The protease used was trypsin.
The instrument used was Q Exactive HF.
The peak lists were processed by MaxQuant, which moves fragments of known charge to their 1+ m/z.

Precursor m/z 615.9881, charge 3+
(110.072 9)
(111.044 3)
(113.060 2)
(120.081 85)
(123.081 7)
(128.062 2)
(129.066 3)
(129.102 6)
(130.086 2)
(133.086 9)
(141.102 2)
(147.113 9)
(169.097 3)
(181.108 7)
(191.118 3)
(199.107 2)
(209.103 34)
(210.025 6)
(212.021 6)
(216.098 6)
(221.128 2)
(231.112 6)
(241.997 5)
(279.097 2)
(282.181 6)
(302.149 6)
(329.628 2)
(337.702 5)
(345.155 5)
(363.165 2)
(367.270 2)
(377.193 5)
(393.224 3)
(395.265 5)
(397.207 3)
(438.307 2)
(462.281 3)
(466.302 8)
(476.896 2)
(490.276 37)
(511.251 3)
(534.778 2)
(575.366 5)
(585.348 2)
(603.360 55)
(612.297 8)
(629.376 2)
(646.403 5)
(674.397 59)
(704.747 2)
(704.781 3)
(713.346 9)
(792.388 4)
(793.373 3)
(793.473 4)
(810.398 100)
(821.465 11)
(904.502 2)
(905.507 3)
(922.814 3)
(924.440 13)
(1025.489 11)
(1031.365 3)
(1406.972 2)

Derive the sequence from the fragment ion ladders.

Precursor (3+) at m/z 615.9881: neutral mass 1844.942 Da.

y ions read from the C-terminal end; the starting point is water plus a proton (19.018):
y1 147.113: +128.095 = K
y3 397.207: +250.094 = a gap that could be C + F, or S + Y
y4 511.251: +114.044 = N
y5 612.297: +101.046 = T
y6 713.346: +101.049 = T
y7 810.398: +97.052 = P
y8 924.440: +114.042 = N
y9 1025.489: +101.049 = T
Remainder from the last y ion to MH+: 820.46 = unidentified residues

The b series goes from the N-terminus, and its starting value is a proton (1.007):
b2 209.103: +208.096 = a gap that could be A + H
b4 377.193: +168.090 = a gap that could be A + P
b5 490.276: +113.083 = L/I
b6 603.360: +113.084 = L/I
b7 674.397: +71.037 = A
b8 821.465: +147.068 = F

So far the sequence reads (208.096 Da)(168.090 Da)LLAFTNPTTN(250.094 Da)K, with masses in place of the unread parts. L = Leu or Ile.

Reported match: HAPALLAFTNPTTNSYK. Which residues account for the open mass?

208.096 = HA (calculated 208.096)
168.090 = PA (calculated 168.090)
250.094 = SY (calculated 250.095)
Whole peptide: calculated 1844.942 Da, measured 1844.942.

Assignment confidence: very strong, 99%
Peak labels: 110.072 imm H, 120.081 imm F, 129.102 y1-H2O, 130.086 y1-NH3, 141.102 AP-CO internal, 147.113 y1, 169.097 AP internal, 181.108 a2, 199.107 y3++, 209.103 b2, 216.098 TN internal, 282.181 PAL internal, 337.702 b7++, 345.155 FTN-H2O internal, 363.165 FTN internal, 377.193 b4, 395.265 PALL internal, 397.207 y3, 462.281 a5, 466.302 PALLA internal, 490.276 b5, 511.251 y4, 575.366 a6, 585.348 b6-H2O, 603.360 b6, 612.297 y5, 646.403 a7, 674.397 b7, 713.346 y6, 792.388 y7-H2O, 793.373 y7-NH3, 793.473 a8, 810.398 y7, 821.465 b8, 904.502 b9-H2O, 924.440 y8, 1025.489 y9